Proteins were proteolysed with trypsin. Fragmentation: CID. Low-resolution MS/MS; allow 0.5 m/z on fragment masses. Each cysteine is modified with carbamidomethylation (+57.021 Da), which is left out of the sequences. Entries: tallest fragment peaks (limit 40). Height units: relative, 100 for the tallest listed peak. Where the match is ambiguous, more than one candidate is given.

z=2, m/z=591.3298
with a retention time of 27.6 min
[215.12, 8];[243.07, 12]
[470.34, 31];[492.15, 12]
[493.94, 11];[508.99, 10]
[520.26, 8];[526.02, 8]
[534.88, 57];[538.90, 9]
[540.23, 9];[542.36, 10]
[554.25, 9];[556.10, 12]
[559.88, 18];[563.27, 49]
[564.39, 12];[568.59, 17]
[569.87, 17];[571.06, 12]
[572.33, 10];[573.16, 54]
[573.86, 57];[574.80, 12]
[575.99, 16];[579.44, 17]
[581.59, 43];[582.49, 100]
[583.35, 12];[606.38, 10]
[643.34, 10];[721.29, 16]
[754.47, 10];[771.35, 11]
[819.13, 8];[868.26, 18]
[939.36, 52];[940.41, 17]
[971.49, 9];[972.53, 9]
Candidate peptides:
- LPAEQATPVAGK [high, 90%]
Modified residues: none
Elemental formula: C52H88N14O17
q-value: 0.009
Neutral mass: 1180.645 Da
Order not shown by the fragments: A3-E4, T7-K12
Explained peaks: {"572.33": "y6", "643.34": "y7 +A", "771.35": "y8 +Q", "971.49": "y10 +AE", "534.88": "y11²⁺ +P", "554.25": "y6-H2O", "754.47": "y8-NH3", "582.49": "p-H2O²⁺"}